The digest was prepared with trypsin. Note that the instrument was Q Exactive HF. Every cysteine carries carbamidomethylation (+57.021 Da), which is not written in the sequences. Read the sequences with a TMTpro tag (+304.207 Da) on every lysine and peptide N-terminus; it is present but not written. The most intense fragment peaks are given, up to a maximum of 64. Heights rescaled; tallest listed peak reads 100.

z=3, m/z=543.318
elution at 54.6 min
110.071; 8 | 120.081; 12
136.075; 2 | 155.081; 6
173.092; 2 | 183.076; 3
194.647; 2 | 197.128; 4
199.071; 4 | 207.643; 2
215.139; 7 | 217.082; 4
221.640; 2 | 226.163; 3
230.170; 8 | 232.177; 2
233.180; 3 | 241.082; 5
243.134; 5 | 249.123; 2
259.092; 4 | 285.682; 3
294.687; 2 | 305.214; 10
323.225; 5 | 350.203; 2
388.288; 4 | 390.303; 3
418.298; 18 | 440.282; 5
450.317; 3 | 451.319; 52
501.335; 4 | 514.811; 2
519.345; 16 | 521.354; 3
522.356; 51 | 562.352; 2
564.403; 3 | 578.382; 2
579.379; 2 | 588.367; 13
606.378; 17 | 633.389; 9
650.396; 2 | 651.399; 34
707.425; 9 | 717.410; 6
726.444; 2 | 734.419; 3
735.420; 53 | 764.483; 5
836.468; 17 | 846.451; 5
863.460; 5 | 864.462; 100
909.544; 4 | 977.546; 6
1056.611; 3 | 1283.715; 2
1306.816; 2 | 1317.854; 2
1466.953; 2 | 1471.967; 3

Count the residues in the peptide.
The peptide has 9 residues.

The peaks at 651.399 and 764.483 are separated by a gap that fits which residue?
It works out to 113.084, which fits leucine or isoleucine (L/I) (residue mass 113.084).

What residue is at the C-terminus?
That is lysine (K).

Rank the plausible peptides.
1. LTSEEIEAK, very high, 99%

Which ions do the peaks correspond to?
451.319 y1 | 226.163 y1++ | 522.356 y2 | 651.399 y3 | 764.483 y4 | 418.298 b1 | 519.345 b2 | 606.378 b3 | 735.420 b4 | 864.462 b5 | 977.546 b6 | 633.389 y3-H2O | 501.335 b2-H2O | 588.367 b3-H2O | 717.410 b4-H2O | 846.451 b5-H2O | 390.303 a1 | 578.382 a3 | 707.425 a4 | 836.468 a5 | 199.071 int SE-H2O | 215.139 int EI-CO | 217.082 int SE | 241.082 int EE-H2O | 243.134 int EI | 259.092 int EE | 305.214 intact tag

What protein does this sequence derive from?
Cullin-5 (Cul5, Q9JJ31), residues 425 to 433.

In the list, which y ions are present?
y1, y2, y3 and y4.

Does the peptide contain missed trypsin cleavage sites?
No, none.